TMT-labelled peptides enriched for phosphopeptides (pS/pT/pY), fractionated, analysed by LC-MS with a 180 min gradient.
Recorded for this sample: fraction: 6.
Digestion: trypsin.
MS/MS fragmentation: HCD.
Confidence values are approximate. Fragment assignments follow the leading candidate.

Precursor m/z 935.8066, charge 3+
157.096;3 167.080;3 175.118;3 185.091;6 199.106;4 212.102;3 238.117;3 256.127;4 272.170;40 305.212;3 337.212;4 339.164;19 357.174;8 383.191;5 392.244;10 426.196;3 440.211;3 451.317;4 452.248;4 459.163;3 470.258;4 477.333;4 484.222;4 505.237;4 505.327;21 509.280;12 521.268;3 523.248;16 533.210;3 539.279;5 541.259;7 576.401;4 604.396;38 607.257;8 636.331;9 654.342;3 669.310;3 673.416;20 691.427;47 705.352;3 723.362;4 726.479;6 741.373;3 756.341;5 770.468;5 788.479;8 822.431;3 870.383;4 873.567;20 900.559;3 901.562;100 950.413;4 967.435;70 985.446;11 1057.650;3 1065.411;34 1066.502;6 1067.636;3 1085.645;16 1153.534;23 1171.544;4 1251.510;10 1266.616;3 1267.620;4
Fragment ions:
internal-SP-CO 157.096
internal-SP-H2O 167.080
y1 175.118
internal-SP 185.091
internal-PT 199.106
internal-PN 212.102
internal-PTG-H2O 238.117
internal-PTG 256.127
y2 272.170
cleaved tag 305.212
internal-PTGT 357.174
internal-PSPT 383.191
b1 392.244
internal-PSPTG 440.211
internal-PNSC(cam) 459.163
internal-PTGTI 470.258
a2 477.333
y9-H3PO4 2+ 484.222
b2 505.327
y5-H3PO4 509.280
y9 2+ 533.210
internal-PSPTGT 541.259
a3 576.401
b3 604.396
y5 607.257
y6-H3PO4 669.310
b4-H2O 673.416
b4 691.427
y7-H3PO4 756.341
b5-H2O 770.468
b5 788.479
y8-H3PO4 870.383
a6 873.567
b6 901.562
y9-H3PO4 967.435
a8 1057.650
y9 1065.411
y10-H3PO4 1066.502
b8-H2O 1067.636
b8 1085.645
y11-H3PO4 1153.534
y11 1251.510
y12-H3PO4 1266.616
y12-H3PO4 M+1 1267.620
Call: (tmtpro)-SLVSPIPSPTGTISVPNSC(cam)PAS(ph)PR (prob. 98%)
Modified residues: a TMTpro tag on the N-terminus, carbamidomethylation on C19 and phosphorylation on S22 | Precursor error: -4.4 ppm | Bond coverage: 12 of 23 | Observed mass: 2804.398 Da | Stretches of unproven order: P7-S8, P9-I13, S14-V15, P16-C19, P20-S22